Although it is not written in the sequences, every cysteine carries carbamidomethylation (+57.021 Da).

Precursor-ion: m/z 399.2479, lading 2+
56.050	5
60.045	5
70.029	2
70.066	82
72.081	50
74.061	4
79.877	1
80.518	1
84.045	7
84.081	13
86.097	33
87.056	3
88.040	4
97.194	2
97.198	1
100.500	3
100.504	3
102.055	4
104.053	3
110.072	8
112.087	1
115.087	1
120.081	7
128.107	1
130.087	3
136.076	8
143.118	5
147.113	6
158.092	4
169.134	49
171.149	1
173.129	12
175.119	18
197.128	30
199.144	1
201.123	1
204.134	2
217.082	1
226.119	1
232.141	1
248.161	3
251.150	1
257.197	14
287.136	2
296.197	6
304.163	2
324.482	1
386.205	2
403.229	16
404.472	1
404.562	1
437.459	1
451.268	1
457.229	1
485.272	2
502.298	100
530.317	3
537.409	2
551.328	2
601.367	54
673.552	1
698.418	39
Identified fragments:
175.119 y1+
304.163 y2+
403.229 y3+
502.298 y4+
601.367 y5+
698.418 y6+
197.128 b2+
296.197 b3+
158.092 y1-NH3+
287.136 y2-NH3+
386.205 y3-NH3+
485.272 y4-NH3+
169.134 a2+
171.149 internal-VV-CO
199.144 internal-VV
70.066 Imm-P
72.081 Imm-V
84.045 Imm-E-H2O
102.055 Imm-E
112.087 Imm-R-NH3
Rank 1: VPVVVER (0.99)
Modified residues: none | Theoretical neutral mass: 796.4807 Da | Observed mass: 796.481 Da

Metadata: The material is from Schistosoma mansoni. Recorded for this sample: material: esophageal fragment; time: adult, 45 days after mouse infection. Digest: trypsin.